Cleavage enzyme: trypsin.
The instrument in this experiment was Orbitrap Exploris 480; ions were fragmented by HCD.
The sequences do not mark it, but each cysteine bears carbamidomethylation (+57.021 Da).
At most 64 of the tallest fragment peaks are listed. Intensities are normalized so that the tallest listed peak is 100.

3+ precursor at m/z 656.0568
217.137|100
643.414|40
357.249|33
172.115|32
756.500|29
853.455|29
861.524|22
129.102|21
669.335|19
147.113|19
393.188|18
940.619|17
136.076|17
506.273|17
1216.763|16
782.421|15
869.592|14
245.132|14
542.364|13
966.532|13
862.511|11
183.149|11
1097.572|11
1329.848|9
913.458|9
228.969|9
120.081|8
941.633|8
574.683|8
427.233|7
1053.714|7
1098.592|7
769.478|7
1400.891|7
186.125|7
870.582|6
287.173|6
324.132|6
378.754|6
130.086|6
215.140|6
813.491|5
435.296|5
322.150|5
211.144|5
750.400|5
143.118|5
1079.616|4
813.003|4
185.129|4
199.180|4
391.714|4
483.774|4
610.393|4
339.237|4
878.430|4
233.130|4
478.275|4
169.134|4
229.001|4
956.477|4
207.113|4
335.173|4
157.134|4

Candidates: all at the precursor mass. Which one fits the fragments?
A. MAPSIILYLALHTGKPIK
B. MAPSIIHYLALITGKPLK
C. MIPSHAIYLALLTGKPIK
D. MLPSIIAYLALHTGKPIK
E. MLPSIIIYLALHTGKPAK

Selected: C, MIPSHAIYLALLTGKPIK. b and y ions with a match: 4 for A, 14 for B, 20 for C, 8 for D and 5 for E.

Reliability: firm
Assigned peaks:
* 147.113 = y1 +K
* 357.249 = y3 +PI
* 542.364 = y5 +GK
* 643.414 = y6 +T
* 756.500 = y7 +L
* 378.754 = y7++
* 869.592 = y8 +L
* 435.296 = y8++
* 940.619 = y9 +A
* 1053.714 = y10 +L
* 1216.763 = y11 +Y
* 1329.848 = y12 +I
* 1400.891 = y13 +A
* 769.478 = y14++ +H
* 813.003 = y15++ +S
* 861.524 = y16++ +P
* 574.683 = y16+++
* 245.132 = b2 +MI
* 750.400 = b7
* 913.458 = b8 +Y
* 1097.572 = b10 +LA
* 129.102 = y1-H2O
* 130.086 = y1-NH3
* 339.237 = y3-H2O
* 217.137 = a2
* 157.134 = internal AI-CO
* 183.149 = internal IP-CO
* 185.129 = internal AI
* 186.125 = internal GK
* 211.144 = internal IP
* 215.140 = internal LT
* 287.173 = internal TGK
* 322.150 = internal PSH
* 393.188 = internal PSHA
* 506.273 = internal PSHAI
* 669.335 = internal PSHAIY
* 136.076 = imm. Y